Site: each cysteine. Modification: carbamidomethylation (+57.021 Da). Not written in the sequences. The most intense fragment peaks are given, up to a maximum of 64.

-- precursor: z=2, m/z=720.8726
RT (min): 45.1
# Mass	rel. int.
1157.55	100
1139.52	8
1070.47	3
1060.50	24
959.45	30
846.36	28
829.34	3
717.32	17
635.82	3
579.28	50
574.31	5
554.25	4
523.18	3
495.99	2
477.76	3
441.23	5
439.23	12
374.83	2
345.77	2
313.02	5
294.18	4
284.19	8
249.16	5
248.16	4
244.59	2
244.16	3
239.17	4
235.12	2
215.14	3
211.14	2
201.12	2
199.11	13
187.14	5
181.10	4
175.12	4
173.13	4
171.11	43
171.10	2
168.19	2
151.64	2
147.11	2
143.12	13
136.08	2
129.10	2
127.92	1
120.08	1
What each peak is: 175.12: y1; 439.23: y3; 717.32: y5; 846.36: y6; 959.45: y7; 1060.50: y8; 1157.55: y9; 579.28: y9++; 635.82: y10++; 171.11: b2; 284.19: b3; 829.34: y6-NH3; 143.12: a2; 181.10: int. PT-H2O; 187.14: int. TI-CO; 199.11: int. PT; 211.14: int. IP; 215.14: int. TI; 441.23: int. PTIE; 136.08: Y immonium
Plausible peptides:
  AVIPTIEYDYTR 99%
PTMs: none
Calculated monoisotopic mass: 1439.7296 Da
Mass error: +0.7 ppm
Intensity explained: 82%
Cleavages seen: 8 of 11
Taxon: Homo sapiens

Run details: The sample comes from Homo sapiens. Which fragmentation method? HCD.